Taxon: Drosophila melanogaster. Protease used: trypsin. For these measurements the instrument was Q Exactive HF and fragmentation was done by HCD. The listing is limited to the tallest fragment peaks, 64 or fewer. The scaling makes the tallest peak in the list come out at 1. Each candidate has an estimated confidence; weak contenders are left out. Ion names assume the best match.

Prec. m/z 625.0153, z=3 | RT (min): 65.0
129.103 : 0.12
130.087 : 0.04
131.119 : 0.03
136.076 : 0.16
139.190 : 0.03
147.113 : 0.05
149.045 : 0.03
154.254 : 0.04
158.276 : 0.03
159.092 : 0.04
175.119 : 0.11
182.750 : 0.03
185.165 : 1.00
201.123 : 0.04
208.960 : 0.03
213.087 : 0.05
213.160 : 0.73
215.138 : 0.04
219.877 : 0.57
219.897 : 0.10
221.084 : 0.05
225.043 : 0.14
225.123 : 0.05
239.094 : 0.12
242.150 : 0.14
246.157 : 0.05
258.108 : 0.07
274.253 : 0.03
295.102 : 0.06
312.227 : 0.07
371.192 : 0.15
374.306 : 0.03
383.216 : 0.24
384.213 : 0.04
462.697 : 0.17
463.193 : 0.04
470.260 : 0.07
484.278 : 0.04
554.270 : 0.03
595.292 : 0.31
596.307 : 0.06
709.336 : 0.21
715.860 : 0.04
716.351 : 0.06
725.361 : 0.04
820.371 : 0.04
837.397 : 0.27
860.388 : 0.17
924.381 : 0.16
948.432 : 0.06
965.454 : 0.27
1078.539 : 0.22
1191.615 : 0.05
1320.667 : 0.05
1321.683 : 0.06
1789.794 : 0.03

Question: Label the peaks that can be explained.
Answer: 175.12 [y1], 246.16 [y2], 383.22 [y3], 595.29 [y5], 709.34 [y6], 837.40 [y7], 965.45 [y8], 1078.54 [y9], 1191.62 [y10], 596.31 [y10^2], 1320.67 [y11], 213.16 [b2], 312.23 [b3], 820.37 [y7-17], 948.43 [y8-17], 715.86 [y12-18^2], 716.35 [y12-17^2], 185.17 [a2], 213.09 [internal-PD], 242.15 [internal-LQ], 258.11 [internal-QE], 371.19 [internal-LQE], 470.26 [internal-VLQE], 484.28 [internal-LQEL]

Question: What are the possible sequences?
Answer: LVVLQELLQQNPDHAR [near certain]

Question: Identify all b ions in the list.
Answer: b2 and b3.

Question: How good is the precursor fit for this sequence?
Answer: Calculation gives m/z 625.0145, hence an error of +1.2 ppm.

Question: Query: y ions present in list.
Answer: y1, y2, y3, y5, y6, y7, y8, y9, y10 and y11.